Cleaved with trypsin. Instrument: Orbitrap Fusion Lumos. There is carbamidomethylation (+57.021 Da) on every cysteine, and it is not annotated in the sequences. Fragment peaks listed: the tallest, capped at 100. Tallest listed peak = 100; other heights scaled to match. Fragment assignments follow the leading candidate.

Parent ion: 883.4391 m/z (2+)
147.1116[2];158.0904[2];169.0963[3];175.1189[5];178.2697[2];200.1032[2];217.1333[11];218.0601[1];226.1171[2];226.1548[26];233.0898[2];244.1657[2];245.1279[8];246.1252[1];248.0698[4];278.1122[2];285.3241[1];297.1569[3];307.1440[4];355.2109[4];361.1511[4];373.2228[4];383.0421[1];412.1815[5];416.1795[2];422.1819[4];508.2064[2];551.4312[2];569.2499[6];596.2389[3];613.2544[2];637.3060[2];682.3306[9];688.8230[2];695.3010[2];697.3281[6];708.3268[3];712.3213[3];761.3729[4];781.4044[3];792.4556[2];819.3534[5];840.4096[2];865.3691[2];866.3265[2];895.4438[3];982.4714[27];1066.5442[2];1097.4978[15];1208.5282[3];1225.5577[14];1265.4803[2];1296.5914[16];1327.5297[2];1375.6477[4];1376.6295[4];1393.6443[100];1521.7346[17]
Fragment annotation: {"y1+": 175.1189, "y3+": 422.1819, "y4+": 569.2499, "y5+": 682.3306, "y6+": 781.4044, "y7+": 895.4438, "y8+": 982.4714, "y9+": 1097.4978, "y10+": 1225.5577, "y11+": 1296.5914, "y12+": 1393.6443, "y12++": 697.3281, "y13+": 1521.7346, "y13++": 761.3729, "b2+": 245.1279, "b3+": 373.2228, "y1-NH3+": 158.0904, "y10-NH3+": 1208.5282, "y12-H2O+": 1375.6477, "y12-NH3+": 1376.6295, "y12-NH3++": 688.8230, "b3-H2O+": 355.2109, "b10-H2O+": 1066.5442, "a2+": 217.1333, "int PA": 169.0963, "int AQ": 200.1032, "int PK": 226.1548, "int SC": 248.0698, "int PAQ": 297.1569, "int PAQD": 412.1815, "int DSNV": 416.1795, "int PAQDSN": 613.2544}
Best hit: FPKPAQDSNVIFSCR 0.99
Modified residues: only the fixed ones
Chemical formula: C78H120N22O23S
Intensity explained: 84%
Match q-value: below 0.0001
Neutral mass: 1764.864 Da
Stretches of unproven order: F1-P2, S13-C14